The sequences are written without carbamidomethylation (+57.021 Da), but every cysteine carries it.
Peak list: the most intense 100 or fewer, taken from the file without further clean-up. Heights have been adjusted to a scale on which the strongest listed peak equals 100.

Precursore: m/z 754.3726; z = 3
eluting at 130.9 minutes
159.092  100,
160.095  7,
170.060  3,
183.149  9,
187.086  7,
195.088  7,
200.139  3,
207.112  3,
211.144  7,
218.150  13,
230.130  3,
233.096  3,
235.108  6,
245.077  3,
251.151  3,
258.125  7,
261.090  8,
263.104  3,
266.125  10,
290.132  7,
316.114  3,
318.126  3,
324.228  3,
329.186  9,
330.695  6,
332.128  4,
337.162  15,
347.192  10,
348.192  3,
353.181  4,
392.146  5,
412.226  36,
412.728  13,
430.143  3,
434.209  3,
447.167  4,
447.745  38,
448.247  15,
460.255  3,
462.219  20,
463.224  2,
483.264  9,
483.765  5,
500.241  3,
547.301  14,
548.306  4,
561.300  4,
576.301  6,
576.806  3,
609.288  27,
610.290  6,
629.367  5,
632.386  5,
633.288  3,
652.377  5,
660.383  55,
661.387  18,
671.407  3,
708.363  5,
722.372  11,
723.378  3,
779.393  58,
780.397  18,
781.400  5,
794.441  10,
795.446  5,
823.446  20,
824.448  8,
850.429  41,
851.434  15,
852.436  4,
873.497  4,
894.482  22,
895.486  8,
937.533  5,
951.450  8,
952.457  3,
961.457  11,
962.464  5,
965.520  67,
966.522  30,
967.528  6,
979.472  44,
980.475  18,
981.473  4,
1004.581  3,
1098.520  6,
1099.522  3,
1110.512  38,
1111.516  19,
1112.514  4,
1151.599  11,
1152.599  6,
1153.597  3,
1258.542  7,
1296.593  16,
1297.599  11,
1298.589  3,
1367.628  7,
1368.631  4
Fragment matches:
* 159.092 = W immonium
* 160.095 = W immonium M+1
* 183.149 = int. PI-CO
* 195.088 = b2
* 200.139 = y2-H2O
* 207.112 = int. YA-CO
* 211.144 = int. PI
* 218.150 = y2
* 230.130 = int. AW-CO
* 233.096 = int. ME-CO
* 235.108 = int. YA
* 245.077 = int. DE
* 258.125 = int. AW
* 261.090 = int. ME
* 263.104 = int. FD
* 266.125 = b3
* 290.132 = int. WM-CO
* 316.114 = int. DEA
* 318.126 = int. WM
* 324.228 = int. PIL
* 330.695 = b7^2+
* 332.128 = int. MEA
* 337.162 = b4
* 347.192 = y3
* 348.192 = int. LYA
* 392.146 = int. FDE
* 412.226 = b8^2+
* 412.728 = b8^2+ M+1
* 447.167 = int. WME
* 447.745 = b9^2+
* 448.247 = b9^2+ M+1
* 462.219 = y4
* 463.224 = y4 M+1
* 483.264 = b10^2+
* 483.765 = b10^2+ M+1
* 547.301 = b6
* 548.306 = b6 M+1
* 576.301 = b11^2+
* 576.806 = b11^2+ M+1
* 609.288 = y5
* 610.290 = y5 M+1
* 629.367 = int. PILYAA
* 632.386 = a7
* 660.383 = b7
* 661.387 = b7 M+1
* 722.372 = y6
* 723.378 = y6 M+1
* 779.393 = y7
* 780.397 = y7 M+1
* 781.400 = y7 M+2
* 795.446 = a8
* 823.446 = b8
* 824.448 = b8 M+1
* 850.429 = y8
* 851.434 = y8 M+1
* 852.436 = y8 M+2
* 894.482 = b9
* 895.486 = b9 M+1
* 961.457 = y9-H2O
* 962.464 = y9-H2O M+1
* 965.520 = b10
* 966.522 = b10 M+1
* 967.528 = b10 M+2
* 979.472 = y9
* 980.475 = y9 M+1
* 981.473 = y9 M+2
* 1110.512 = y10
* 1111.516 = y10 M+1
* 1112.514 = y10 M+2
* 1151.599 = b11
* 1152.599 = b11 M+1
* 1153.597 = b11 M+2
* 1296.593 = y11
* 1297.599 = y11 M+1
* 1367.628 = y12
* 1368.631 = y12 M+1
Assignment: GHAAPILYAAWMEAGLFDEAK (99%)
Molecular formula: C105H153N25O29S; Calculated mass: 2260.0987 Da; Mass error: -1.2 ppm; Cleavages seen: 17 of 20; Protein match: transketolase (NEMVEDRAFT_v1g162417, A7RT86); Location: 77-97; Organism: Nematostella vectensis; Stretches of unproven order: G1-H2, P5-I6, A20-K21

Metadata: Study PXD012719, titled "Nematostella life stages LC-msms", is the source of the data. The sample is from Nematostella vectensis. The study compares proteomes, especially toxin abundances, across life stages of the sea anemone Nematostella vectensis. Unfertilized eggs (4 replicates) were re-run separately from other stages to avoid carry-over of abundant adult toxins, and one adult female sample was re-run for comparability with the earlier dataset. Digestion of the proteins employed trypsin. Instrument and fragmentation method: Q Exactive, HCD.